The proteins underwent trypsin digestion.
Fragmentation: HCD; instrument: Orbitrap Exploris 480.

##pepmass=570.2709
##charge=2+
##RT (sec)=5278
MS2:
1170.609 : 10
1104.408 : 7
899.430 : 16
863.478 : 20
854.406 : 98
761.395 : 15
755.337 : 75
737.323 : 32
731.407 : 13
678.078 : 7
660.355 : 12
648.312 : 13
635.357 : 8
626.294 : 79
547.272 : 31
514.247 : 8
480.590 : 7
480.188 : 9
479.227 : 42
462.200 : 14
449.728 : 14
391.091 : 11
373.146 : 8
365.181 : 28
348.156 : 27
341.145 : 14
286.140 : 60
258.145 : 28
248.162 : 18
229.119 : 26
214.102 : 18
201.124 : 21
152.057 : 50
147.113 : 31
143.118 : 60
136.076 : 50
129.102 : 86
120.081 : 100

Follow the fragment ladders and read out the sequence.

The precursor at m/z 570.2709, charge 2+, has a neutral mass of 1138.527 Da.

y ladder as read from the C-terminus, with water plus a proton (19.018) as the base:
y1 147.113: +128.095 = K
y ion 365.181: +218.068 = possibly A + M(+15.99), or M + S
y ion 479.227: +114.046 = N
y ion 626.294: +147.067 = F
y ion 755.337: +129.043 = E
y ion 854.406: +99.069 = V
The whole peptide (MH+) lies 285.13 above the last y ion, matching possibly E + R, or V + W

With a proton (1.007) as the starting point, the b ladder from the N-terminus reads:
b ion 286.140: +285.133 = possibly E + R, or V + W
b ion 514.247: +228.107 = possibly D + L/I, or E + V, or M + P

Combined: [gap 285.133]VEFN[gap 218.068]K. These steps give only the mass of each gap.

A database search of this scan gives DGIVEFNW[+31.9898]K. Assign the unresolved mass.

The gap of 285.133 is DGI, calculated 285.132.
The gap of 218.068 is W[+31.9898], calculated 218.069.
The peptide's calculated mass is 1138.529 Da.

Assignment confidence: 90%
Peak labels: 120.081 = imm(F); 129.102 = y1-H2O; 147.113 = y1; 201.124 = int VE-CO; 229.119 = int VE; 258.145 = a3; 286.140 = b3; 348.156 = y2-NH3; 365.181 = y2; 462.200 = y3-NH3; 479.227 = y3; 480.188 = int FNW[+31.9898]; 514.247 = b5; 626.294 = y4; 737.323 = y5-H2O; 755.337 = y5; 854.406 = y6